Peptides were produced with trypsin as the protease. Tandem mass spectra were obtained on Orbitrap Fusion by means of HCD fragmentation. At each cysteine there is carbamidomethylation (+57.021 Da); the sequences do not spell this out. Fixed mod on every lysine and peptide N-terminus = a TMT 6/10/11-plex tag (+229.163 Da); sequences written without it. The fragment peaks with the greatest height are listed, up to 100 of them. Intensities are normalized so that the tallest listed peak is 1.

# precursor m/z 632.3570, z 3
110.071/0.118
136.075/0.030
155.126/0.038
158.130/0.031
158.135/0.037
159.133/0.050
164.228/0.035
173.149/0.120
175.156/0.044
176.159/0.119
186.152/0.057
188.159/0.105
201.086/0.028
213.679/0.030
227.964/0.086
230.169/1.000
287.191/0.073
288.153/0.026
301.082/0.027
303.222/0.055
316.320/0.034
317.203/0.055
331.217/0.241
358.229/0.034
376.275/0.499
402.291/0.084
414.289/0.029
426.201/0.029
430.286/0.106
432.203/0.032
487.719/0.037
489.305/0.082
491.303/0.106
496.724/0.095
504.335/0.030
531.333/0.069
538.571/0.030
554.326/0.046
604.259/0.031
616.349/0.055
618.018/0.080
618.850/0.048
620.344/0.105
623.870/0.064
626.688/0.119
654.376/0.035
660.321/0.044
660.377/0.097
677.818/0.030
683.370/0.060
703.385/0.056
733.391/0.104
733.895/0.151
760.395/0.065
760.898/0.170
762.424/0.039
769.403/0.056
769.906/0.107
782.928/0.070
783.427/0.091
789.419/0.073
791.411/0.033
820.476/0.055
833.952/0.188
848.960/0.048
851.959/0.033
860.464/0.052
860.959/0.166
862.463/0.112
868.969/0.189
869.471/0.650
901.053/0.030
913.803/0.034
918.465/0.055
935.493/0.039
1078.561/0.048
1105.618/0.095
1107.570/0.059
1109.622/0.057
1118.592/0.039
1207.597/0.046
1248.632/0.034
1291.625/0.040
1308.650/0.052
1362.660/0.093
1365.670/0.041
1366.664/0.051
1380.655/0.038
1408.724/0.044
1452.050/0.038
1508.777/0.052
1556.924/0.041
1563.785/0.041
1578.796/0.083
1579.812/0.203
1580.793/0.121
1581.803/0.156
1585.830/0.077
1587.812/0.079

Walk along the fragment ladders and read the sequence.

At charge 3+, a precursor m/z of 632.3570 gives a neutral mass of 1894.049 Da.

Take water plus a proton (19.018) as the start and read the y series from the C-terminus:
y1 376.275: +357.257 = K(+229.16)
y2 491.303: +115.028 = D
y3 620.344: +129.041 = E
From the end of the y ladder to the whole peptide (MH+): 1274.71 = an unassigned stretch

Stepping through the b ions from the N-terminus, beginning from a proton (1.007):
b1 331.217: +330.210 = T with the terminal +229.16
b2 430.286: +99.069 = V
b3 531.333: +101.047 = T
b4 660.377: +129.044 = E
b5 789.419: +129.042 = E
b6 918.465: +129.046 = E

b 918.465 plus y 620.344 differs from the neutral mass plus two protons by 357.25 = K(+229.16)

The matched sequence, TVTEEEKEDK, has a theoretical mass of 1894.050 Da.

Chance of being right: 0.99
Interpreted peaks: 230.169 is intact tag; 303.222 is a1; 331.217 is b1; 376.275 is y1; 402.291 is a2; 430.286 is b2; 489.305 is y4²⁺; 491.303 is y2; 531.333 is b3; 616.349 is int EEK; 620.344 is y3; 626.688 is p-NH3³⁺; 660.377 is b4; 733.391 is y8²⁺; 733.895 is y8²⁺+i; 760.395 is b9²⁺; 782.928 is y9²⁺; 783.427 is y9²⁺+i; 789.419 is b5; 918.465 is b6